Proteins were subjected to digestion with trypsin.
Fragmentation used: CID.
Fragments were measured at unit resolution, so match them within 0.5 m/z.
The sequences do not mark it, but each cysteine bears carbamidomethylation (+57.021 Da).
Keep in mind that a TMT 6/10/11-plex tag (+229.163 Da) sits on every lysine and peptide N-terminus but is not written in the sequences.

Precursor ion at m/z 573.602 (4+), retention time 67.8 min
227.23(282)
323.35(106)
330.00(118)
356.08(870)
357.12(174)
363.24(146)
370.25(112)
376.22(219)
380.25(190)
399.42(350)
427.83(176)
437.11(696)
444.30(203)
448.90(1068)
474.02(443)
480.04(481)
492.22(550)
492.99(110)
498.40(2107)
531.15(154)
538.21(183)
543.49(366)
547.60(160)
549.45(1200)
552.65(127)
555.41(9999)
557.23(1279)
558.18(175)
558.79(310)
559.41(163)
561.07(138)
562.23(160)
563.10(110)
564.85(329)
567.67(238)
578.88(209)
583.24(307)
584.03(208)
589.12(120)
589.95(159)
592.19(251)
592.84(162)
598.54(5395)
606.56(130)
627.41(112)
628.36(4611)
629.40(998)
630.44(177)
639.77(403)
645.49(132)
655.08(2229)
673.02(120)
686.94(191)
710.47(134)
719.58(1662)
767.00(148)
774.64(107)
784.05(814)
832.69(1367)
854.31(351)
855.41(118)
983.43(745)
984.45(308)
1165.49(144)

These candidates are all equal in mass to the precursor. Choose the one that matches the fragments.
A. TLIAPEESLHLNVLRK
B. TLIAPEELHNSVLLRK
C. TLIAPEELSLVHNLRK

Choose C, TLIAPEELSLVHNLRK. A count of matched b and y ions gives 19 for A, 21 for B and 24 for C.

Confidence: 0.99
Marked peaks: 376.22 -> y1, 399.42 -> y8 3+, 437.11 -> y9 3+, 444.30 -> b2, 448.90 -> y5 2+, 480.04 -> y10 3+, 498.40 -> y6 2+, 555.41 -> y12 3+, 557.23 -> b3, 558.18 -> b3 isotope, 583.24 -> b9-H2O 2+, 592.19 -> b9 2+, 598.54 -> y8 2+, 628.36 -> b4, 629.40 -> b4 isotope, 639.77 -> b10-H2O 2+, 655.08 -> y9 2+, 719.58 -> y10 2+, 784.05 -> y11 2+, 832.69 -> y12 2+, 854.31 -> b6, 855.41 -> b6 isotope, 983.43 -> b7, 984.45 -> b7 isotope